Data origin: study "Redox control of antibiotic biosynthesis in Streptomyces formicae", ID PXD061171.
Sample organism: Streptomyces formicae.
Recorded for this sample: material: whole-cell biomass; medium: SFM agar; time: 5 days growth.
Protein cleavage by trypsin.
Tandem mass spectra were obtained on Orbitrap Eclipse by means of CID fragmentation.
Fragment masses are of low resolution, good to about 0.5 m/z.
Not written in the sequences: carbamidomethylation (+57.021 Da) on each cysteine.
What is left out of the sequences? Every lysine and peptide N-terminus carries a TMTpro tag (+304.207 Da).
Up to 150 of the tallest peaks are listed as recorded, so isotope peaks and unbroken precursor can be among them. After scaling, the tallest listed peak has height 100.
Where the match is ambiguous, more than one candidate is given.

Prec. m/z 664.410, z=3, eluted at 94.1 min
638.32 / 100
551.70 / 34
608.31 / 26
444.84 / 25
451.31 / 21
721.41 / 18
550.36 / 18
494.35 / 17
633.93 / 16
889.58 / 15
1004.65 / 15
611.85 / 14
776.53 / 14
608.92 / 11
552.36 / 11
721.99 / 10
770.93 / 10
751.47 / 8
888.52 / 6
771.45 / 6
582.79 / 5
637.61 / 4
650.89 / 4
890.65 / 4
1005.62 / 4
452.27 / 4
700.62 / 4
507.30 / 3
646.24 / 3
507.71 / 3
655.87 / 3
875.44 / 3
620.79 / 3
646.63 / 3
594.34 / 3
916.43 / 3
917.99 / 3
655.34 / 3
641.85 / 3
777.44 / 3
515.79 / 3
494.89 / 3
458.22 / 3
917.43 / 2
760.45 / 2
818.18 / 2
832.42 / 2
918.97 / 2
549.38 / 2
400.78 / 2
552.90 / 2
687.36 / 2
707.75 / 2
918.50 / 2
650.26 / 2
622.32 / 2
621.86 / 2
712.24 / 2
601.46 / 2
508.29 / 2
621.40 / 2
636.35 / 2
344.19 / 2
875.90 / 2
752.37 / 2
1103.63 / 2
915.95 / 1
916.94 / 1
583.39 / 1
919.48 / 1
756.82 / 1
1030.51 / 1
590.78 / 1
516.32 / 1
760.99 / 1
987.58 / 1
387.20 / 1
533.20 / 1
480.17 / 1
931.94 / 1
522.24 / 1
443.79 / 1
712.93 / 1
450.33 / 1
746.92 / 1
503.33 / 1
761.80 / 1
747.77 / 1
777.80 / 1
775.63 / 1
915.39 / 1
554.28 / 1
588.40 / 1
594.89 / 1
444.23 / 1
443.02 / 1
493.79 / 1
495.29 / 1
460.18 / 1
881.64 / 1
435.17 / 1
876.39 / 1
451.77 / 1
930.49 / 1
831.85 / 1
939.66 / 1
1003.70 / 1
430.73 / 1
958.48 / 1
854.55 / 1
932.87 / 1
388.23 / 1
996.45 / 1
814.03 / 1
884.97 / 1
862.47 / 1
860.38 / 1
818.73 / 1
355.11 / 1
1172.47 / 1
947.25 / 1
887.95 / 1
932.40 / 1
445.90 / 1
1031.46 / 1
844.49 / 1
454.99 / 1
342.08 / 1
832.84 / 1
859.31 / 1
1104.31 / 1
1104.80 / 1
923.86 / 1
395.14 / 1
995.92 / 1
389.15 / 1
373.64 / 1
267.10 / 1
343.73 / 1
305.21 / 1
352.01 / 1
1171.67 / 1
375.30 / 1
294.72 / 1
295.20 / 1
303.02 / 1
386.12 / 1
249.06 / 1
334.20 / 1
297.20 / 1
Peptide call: GFLEHVDLLLVK, near certain, 99%
Chemical formula: C82[13C]14H157N17[15N]4O23
Backbone bonds with an ion: 7 of 11
Source protein: Large ribosomal subunit protein bL25 (rplY, A0ABY3WYJ4)
Taxon: Streptomyces formicae
Identified fragments: [(444.84, "b5++"), (451.31, "y1+"), (550.36, "y2+"), (551.70, "b7++"), (552.36, "y7++"), (594.34, "a3+"), (608.31, "b8++"), (611.85, "y8-H2O++"), (620.79, "y8++"), (655.87, "b9-H2O++"), (721.41, "b10++"), (751.47, "b4+"), (752.37, "b4+ M+1"), (770.93, "b11++"), (776.53, "y4+"), (777.44, "y4+ M+1"), (888.52, "b5+"), (889.58, "y5+"), (890.65, "y5+ M+1"), (1004.65, "y6+"), (1005.62, "y6+ M+1")]